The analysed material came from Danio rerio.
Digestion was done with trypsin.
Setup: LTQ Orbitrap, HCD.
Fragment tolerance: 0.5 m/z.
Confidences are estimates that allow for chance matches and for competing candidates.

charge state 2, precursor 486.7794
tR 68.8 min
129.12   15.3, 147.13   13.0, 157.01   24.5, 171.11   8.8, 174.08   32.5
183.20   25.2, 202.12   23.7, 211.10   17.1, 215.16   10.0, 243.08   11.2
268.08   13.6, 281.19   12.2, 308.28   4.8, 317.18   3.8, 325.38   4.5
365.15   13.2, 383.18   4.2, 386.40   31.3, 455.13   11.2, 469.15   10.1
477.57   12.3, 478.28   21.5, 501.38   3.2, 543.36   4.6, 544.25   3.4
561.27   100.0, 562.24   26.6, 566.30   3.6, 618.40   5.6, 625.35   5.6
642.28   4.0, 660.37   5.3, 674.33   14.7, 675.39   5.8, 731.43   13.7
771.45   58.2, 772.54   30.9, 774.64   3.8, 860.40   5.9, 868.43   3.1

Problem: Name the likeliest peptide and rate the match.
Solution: NSPLPVAFK (firm)

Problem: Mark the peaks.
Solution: 129.12 y1-H2O | 147.13 y1 | 174.08 a2 | 202.12 b2 | 281.19 y5^2+ or b3-H2O | 365.15 y3 | 386.40 y7^2+ | 477.57 parent-H2O^2+ | 543.36 y5-H2O | 561.27 y5 | 562.24 y5 iso1 | 674.33 y6 | 675.39 y6 iso1 | 771.45 y7 | 772.54 y7 iso1

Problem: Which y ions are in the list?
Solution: y1, y3, y5, y6 and y7.

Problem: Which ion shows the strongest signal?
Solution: m/z 561.27: y5, the last 5 residues (PVAFK), charge 1+.

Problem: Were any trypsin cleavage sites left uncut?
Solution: None were missed.

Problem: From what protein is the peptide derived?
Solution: High affinity cationic amino acid transporter 1 isoform X1 (slc7a1a, A0A2R8QFJ7), residues 322 to 330 (shared; other genes: 1).